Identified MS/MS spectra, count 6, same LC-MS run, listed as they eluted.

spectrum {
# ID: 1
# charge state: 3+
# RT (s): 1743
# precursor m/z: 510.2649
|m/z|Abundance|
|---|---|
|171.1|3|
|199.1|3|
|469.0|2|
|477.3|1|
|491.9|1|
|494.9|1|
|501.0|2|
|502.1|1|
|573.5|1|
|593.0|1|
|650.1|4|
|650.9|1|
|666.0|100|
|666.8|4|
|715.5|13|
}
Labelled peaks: 171.1 [a2], 199.1 [b2], 650.1 [b6], 666.0 [y12²⁺], 715.5 [y13²⁺]
Suggested sequence: VVGQEHYDVAQGVK
P(correct): 0.90
Precursor mass error: +3.1 ppm
Matched intensity: 88%
Residues whose order the peaks leave open: G3-H6, Y7-K14

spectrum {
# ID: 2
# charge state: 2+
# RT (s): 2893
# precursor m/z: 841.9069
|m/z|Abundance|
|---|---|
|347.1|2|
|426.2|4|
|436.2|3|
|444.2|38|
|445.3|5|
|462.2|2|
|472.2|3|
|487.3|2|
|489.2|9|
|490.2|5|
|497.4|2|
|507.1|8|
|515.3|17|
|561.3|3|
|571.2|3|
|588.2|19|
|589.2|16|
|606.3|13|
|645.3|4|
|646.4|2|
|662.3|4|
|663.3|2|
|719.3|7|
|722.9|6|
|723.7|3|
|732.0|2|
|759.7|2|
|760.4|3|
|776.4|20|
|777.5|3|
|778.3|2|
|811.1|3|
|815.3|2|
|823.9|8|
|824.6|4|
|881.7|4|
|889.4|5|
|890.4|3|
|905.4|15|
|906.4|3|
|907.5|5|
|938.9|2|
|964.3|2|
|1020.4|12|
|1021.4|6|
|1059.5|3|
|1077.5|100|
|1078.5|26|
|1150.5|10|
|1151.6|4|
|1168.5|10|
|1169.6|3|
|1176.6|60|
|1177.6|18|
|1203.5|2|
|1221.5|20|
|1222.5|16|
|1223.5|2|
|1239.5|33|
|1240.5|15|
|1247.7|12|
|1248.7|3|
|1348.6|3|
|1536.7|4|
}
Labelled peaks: 347.1 [y3], 426.2 [y4-H2O], 436.2 [b4], 444.2 [y4], 445.3 [y4 iso1], 489.2 [b5-H2O], 507.1 [b5], 515.3 [y5], 588.2 [b6-H2O], 606.3 [b6], 662.3 [y6], 719.3 [y7], 732.0 [y15²⁺], 760.4 [b8-H2O], 776.4 [y8], 777.5 [y8 iso1], 778.3 [b8], 889.4 [b9-H2O], 905.4 [y9], 906.4 [y9 iso1], 964.3 [b10], 1020.4 [y10], 1059.5 [y11-H2O], 1077.5 [y11], 1078.5 [y11 iso1], 1150.5 [b12-H2O], 1151.6 [b12-H2O iso1], 1168.5 [b12], 1169.6 [b12 iso1], 1176.6 [y12], 1177.6 [y12 iso1], 1221.5 [b13-H2O], 1222.5 [b13-H2O iso1], 1239.5 [b13], 1240.5 [b13 iso1], 1247.7 [y13], 1248.7 [y13 iso1], 1348.6 [y14], 1536.7 [b16]
Suggested sequence: GYNTAVGDEGGFAPSLK
P(correct): 0.99
Precursor mass error: +2.7 ppm
Matched intensity: 85%
Residues whose order the peaks leave open: G1-Y2, S15-L16

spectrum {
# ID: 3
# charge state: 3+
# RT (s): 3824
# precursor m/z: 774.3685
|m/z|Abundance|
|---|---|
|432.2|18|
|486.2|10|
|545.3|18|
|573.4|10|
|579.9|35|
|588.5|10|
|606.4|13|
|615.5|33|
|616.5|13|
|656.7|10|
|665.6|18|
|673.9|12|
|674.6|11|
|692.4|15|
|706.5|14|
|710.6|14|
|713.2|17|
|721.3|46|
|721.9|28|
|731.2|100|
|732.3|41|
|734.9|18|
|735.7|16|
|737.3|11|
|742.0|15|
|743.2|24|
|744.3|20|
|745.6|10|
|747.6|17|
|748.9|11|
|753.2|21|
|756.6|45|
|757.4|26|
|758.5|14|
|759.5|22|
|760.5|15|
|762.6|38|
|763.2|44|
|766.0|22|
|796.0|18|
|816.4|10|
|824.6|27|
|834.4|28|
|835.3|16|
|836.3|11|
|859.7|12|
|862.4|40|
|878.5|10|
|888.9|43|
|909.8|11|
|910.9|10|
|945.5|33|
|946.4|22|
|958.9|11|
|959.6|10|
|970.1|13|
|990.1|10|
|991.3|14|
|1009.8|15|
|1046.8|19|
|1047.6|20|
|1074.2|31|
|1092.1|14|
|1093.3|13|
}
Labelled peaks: 432.2 [y3], 486.2 [b5], 545.3 [y4], 579.9 [b11²⁺], 615.5 [b12²⁺], 721.3 [b14-H2O²⁺], 731.2 [y6], 732.3 [y6 iso1], 796.0 [b15²⁺], 824.6 [b16²⁺], 834.4 [b8], 835.3 [b8 iso1], 862.4 [y7], 888.9 [b17²⁺], 945.5 [b18²⁺], 991.3 [y8], 1009.8 [b19²⁺], 1074.2 [b20²⁺]
Suggested sequence: MPSAVGYQPNLATEMGELQER
P(correct): 0.99
Precursor mass error: +0.4 ppm
Matched intensity: 42%
Residues whose order the peaks leave open: M1-V5, G6-Q8, P9-L11

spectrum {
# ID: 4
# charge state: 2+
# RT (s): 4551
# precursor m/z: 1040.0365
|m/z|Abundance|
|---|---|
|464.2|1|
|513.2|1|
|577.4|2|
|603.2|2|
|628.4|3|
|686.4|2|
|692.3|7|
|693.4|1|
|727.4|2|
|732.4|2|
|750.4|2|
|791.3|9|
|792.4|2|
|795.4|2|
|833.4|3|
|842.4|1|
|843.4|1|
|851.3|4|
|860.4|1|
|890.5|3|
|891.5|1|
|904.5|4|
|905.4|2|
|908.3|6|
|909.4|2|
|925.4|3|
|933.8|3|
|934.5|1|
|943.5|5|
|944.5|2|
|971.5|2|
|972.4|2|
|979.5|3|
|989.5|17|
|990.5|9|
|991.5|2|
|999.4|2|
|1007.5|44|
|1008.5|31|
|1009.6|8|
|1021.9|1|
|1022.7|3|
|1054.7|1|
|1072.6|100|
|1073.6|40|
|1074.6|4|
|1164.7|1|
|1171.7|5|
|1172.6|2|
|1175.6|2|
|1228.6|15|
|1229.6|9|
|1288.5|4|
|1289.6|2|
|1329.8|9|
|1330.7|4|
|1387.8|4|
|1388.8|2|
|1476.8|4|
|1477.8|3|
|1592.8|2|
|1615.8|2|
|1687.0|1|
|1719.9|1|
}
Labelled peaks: 464.2 [y4], 577.4 [y5], 603.2 [b5], 692.3 [y6], 693.4 [y6 iso1], 750.4 [b6], 791.3 [y7], 792.4 [y7 iso1], 833.4 [b7-H2O], 851.3 [b7], 890.5 [b8-H2O], 904.5 [y8], 905.4 [y8 iso1], 908.3 [b8], 909.4 [b8 iso1], 979.5 [a9], 989.5 [b9-H2O], 1007.5 [b9], 1008.5 [b9 iso1], 1072.6 [y10], 1073.6 [y10 iso1], 1171.7 [y11], 1172.6 [y11 iso1], 1175.6 [b11], 1228.6 [y12], 1229.6 [y12 iso1], 1288.5 [b12], 1289.6 [b12 iso1], 1329.8 [y13], 1330.7 [y13 iso1], 1387.8 [b13], 1388.8 [b13 iso1], 1476.8 [y14], 1477.8 [y14 iso1], 1615.8 [b15]
Suggested sequence: VLM(+15.99)QDFTGVPAIVDLAAM(+15.99)R
P(correct): 0.99
Precursor mass error: +2.1 ppm
Matched intensity: 83%
Residues whose order the peaks leave open: V1-D5, P10-A11, A16-R19

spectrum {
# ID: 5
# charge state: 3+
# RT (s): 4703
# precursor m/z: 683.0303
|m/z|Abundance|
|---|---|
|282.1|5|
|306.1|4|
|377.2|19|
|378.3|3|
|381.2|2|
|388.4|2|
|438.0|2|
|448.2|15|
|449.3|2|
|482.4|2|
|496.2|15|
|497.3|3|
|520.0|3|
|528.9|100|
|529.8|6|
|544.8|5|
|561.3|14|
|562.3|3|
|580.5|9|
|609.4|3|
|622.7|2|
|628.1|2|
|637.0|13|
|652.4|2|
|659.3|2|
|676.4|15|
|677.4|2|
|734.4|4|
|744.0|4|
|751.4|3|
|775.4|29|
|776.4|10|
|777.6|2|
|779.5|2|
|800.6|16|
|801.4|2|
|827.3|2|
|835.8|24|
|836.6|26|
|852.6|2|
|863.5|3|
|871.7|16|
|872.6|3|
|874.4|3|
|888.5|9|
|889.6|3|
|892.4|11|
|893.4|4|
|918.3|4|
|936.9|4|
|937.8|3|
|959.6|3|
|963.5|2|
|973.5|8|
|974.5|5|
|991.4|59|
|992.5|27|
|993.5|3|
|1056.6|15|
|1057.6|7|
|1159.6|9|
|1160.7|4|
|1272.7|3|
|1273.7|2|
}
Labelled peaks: 306.1 [y2], 377.2 [y3], 378.3 [y3 iso1], 448.2 [y4], 449.3 [y4 iso1], 496.2 [b9²⁺], 528.9 [y10²⁺], 544.8 [b10²⁺], 561.3 [y5], 562.3 [y5 iso1], 580.5 [b11²⁺], 637.0 [b12²⁺], 676.4 [y6], 677.4 [y6 iso1], 734.4 [b6], 744.0 [b14²⁺], 775.4 [y7], 776.4 [y7 iso1], 779.5 [y15-H2O²⁺], 800.6 [b15²⁺], 835.8 [b16²⁺], 871.7 [b17²⁺], 874.4 [b8-H2O], 888.5 [y8], 889.6 [y8 iso1], 892.4 [b8], 893.4 [b8 iso1], 918.3 [y17²⁺], 936.9 [b18²⁺], 959.6 [y9], 973.5 [b9-H2O], 991.4 [b9], 992.5 [b9 iso1], 1056.6 [y10], 1057.6 [y10 iso1], 1159.6 [b11], 1160.7 [b11 iso1], 1272.7 [b12], 1273.7 [b12 iso1]
Suggested sequence: VLMQDFTGVPAIVDLAAMR
P(correct): 0.99
Precursor mass error: +2.4 ppm
Matched intensity: 85%
Residues whose order the peaks leave open: V1-L2, M3-F6, T7-G8

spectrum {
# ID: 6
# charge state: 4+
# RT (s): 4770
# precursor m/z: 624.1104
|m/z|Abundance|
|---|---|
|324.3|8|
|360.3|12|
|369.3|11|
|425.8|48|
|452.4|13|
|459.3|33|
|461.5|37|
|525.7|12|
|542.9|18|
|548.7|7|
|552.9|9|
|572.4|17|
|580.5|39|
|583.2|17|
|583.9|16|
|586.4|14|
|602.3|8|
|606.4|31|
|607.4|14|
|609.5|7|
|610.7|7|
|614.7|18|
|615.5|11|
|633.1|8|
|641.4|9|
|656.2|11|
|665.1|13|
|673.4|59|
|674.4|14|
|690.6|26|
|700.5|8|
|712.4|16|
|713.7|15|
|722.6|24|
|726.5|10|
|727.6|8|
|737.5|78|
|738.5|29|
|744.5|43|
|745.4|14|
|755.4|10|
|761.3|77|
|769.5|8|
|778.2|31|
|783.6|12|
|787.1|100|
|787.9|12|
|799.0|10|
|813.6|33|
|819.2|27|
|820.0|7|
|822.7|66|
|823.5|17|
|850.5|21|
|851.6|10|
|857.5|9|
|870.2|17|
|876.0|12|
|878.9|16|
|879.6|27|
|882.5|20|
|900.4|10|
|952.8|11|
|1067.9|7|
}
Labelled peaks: 360.3 [y3], 369.3 [b7²⁺], 425.8 [b8²⁺], 459.3 [y4], 461.5 [b9²⁺], 572.4 [y5], 606.4 [b6-H2O or y12-H2O²⁺], 633.1 [b12²⁺], 665.1 [y13²⁺], 673.4 [y6], 674.4 [y6 iso1], 690.6 [b13²⁺], 722.6 [y14²⁺], 726.5 [y7-H2O], 737.5 [b7], 738.5 [b7 iso1], 744.5 [y7], 745.4 [y7 iso1], 783.6 [b15²⁺], 787.1 [y15²⁺], 819.2 [b16²⁺], 822.7 [y16²⁺], 850.5 [b8], 851.6 [b8 iso1], 857.5 [y8], 876.0 [b17²⁺], 1067.9 [b21²⁺]
Suggested sequence: TAKPLIIIAEDVDGEALATLVVNK
P(correct): 0.99
Precursor mass error: +0.9 ppm
Matched intensity: 57%
Residues whose order the peaks leave open: T1-I7, G14-E15, V22-K24

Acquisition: The sample was sourced from Granulicella sp. The study tests how manganese, the trace element that best enhanced growth, changes the cytosolic proteome of two Acidobacteria strains (Granulicella sp. 5B5 and WH15) isolated from decaying wood. Cultures grown in PSYL5 medium with MnCl2 or without trace elements were harvested at day 4 in triplicate, and protein lanes were cut into gel slices for LC-MS/MS. Sample details: strain: 5B5; genome: CP046444; material: cells (cytosolic protein extract); time: day 4 of growth; medium: PSYL5 medium. Cleavage enzyme: trypsin. Fragmentation by CID; spectra measured on LTQ Orbitrap Velos. Fragments were measured at unit resolution, so match them within 0.5 m/z.